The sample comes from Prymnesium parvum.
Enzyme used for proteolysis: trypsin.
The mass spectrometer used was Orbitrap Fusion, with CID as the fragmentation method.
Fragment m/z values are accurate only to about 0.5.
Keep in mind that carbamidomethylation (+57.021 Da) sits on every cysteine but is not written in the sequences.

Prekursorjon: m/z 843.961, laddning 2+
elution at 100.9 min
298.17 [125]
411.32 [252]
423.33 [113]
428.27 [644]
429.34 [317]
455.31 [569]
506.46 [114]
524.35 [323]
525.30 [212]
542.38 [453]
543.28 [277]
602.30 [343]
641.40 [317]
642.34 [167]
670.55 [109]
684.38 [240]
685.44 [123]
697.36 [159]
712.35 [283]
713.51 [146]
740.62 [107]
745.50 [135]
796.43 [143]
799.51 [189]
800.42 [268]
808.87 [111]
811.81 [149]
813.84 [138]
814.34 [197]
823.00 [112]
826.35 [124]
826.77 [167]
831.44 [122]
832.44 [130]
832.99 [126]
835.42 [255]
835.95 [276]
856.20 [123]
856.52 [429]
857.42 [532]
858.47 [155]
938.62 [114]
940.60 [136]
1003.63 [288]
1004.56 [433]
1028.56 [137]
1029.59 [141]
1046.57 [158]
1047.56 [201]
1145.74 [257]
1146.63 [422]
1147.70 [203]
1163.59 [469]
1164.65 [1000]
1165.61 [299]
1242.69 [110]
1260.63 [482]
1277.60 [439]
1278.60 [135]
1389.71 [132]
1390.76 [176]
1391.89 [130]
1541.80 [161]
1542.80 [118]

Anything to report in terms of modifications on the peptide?
The answer is no.

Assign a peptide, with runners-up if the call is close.
TPVLLCFGSAVNPAIK - 0.99

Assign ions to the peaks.
- 298.17: b3
- 411.32: b4
- 428.27: y4
- 524.35: b5
- 542.38: y5
- 641.40: y6
- 642.34: y6 M+1
- 684.38: b6
- 685.44: b6 M+1
- 712.35: y7
- 713.51: y7 M+1
- 799.51: y8
- 831.44: b7
- 856.52: y9
- 1003.63: y10
- 1028.56: b10-H2O
- 1046.57: b10
- 1145.74: b11
- 1163.59: y11
- 1242.69: b12-NH3
- 1389.71: y13

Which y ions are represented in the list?
y4, y5, y6, y7, y8, y9, y10, y11 and y13.

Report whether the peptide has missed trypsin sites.
Missed cleavages: none.

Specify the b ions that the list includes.
b3, b4, b5, b6, b7, b10 and b11.